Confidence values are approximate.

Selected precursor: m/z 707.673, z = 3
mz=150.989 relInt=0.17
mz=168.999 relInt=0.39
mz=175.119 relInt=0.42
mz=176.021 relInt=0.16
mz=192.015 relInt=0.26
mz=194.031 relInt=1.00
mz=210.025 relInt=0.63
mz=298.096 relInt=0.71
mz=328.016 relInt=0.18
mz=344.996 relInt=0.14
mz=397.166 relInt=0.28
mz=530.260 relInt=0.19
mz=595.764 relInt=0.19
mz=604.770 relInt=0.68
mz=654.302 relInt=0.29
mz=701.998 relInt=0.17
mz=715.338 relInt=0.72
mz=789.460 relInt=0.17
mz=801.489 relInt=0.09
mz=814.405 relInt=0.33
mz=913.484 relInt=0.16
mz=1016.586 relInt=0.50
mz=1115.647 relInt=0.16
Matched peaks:
y1: 175.119
y4: 530.260
y6: 715.338
y7: 814.405
y8: 913.484
b10 2+: 604.770
b11 2+: 654.302
b10-H2O 2+: 595.764
parent-NH3 3+: 701.998
Candidate: TTYFRGDHTEVVNAPEER
Match confidence: very likely
Modified residues: none
Formula: C91H137N27O32
Calculated monoisotopic mass: 2119.9923 Da
Matched intensity: 39%
From protein: LPS export ABC transporter permease LptG (PP_0983, Q88P70)
Protein positions: 205-222
Taxon: Pseudomonas putida
Precursor neutral mass: 2119.997 Da

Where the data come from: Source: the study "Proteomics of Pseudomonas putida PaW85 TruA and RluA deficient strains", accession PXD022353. Organism: Pseudomonas putida KT2440. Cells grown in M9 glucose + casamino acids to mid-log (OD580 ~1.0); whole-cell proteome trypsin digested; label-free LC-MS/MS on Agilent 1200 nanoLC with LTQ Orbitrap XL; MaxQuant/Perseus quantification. Sample details: strain: PaW85 (KT2440 isogenic); material: whole cells; genotype: rluA deletion; medium: M9 glucose + casamino acids; time: mid-log phase. The enzyme used for digestion was trypsin. Spectrometer: LTQ Orbitrap XL.